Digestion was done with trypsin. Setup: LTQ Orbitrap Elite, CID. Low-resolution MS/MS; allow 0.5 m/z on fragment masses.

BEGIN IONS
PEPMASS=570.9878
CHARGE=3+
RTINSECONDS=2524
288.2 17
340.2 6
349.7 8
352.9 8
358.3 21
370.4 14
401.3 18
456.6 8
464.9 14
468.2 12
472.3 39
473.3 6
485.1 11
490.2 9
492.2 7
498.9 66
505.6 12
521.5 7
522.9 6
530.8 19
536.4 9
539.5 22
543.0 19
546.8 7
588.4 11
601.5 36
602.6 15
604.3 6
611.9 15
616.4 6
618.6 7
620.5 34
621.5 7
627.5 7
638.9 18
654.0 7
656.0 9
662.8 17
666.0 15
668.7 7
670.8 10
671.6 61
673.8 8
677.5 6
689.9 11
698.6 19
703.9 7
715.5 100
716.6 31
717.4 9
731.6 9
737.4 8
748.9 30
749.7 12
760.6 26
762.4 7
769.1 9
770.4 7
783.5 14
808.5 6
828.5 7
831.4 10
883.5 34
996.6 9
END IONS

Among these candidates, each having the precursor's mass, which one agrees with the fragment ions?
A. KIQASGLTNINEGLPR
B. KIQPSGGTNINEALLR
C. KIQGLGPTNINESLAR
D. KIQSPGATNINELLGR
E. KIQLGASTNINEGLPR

Candidate B: KIQPSGGTNINEALLR. b and y ions matched in the spectrum: 6 for A, 16 for B, 5 for C, 7 for D and 6 for E.

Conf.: firm
Peaks accounted for:
mz,ion
288.2,y2
358.3,y6++
370.4,b3
401.3,y3
472.3,y4
473.3,y4 13C
498.9,b10++
536.4,b5-H2O
546.8,b11-H2O++
601.5,y5
602.6,y5 13C
620.5,b12++
656.0,b13++
671.6,y13++
715.5,y6
716.6,y6 13C
769.1,b15++
828.5,y7
883.5,b9
996.6,b10